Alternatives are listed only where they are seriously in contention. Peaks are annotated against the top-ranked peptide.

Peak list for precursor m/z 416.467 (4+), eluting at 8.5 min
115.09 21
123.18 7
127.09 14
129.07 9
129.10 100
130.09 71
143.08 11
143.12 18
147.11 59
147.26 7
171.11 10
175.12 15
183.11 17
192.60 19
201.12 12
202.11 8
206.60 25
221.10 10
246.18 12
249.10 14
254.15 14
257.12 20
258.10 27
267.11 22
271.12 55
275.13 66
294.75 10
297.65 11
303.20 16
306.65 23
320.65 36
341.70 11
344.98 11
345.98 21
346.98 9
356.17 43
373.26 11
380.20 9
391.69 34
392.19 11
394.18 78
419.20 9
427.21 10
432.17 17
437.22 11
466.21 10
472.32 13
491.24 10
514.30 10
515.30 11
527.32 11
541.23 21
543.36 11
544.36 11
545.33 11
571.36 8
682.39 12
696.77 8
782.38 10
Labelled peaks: int. AA-28 115.09, y1-18 129.10, y1-17 130.09, int. AA 143.08, int. VA-28 143.12, y1 147.11, int. VA 171.11, b3^2 206.60, y2 246.18, int. HE-18 249.10, b2-18 257.12, int. HE 267.11, b4^2 271.12, b2 275.13, y3 303.20, b5^2 320.65, y6^2 341.70, b6^2 356.17, b7^2 391.69, b3-18 394.18, b8^2 427.21, int. AQHE 466.21, b9^2 491.24, y5-18 527.32, b4 541.23, y5 545.33, y6 682.39
Top candidate: HHHEVAAAQHELGVK, probability 99%
Molecular formula: C72H111N25O21
Share of listed intensity explained: 67%
Backbone bonds with an ion: 12 of 14
Residues the ladder does not order: E11-L12

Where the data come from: Protease: trypsin. Instrument = Q Exactive; fragmentation = HCD.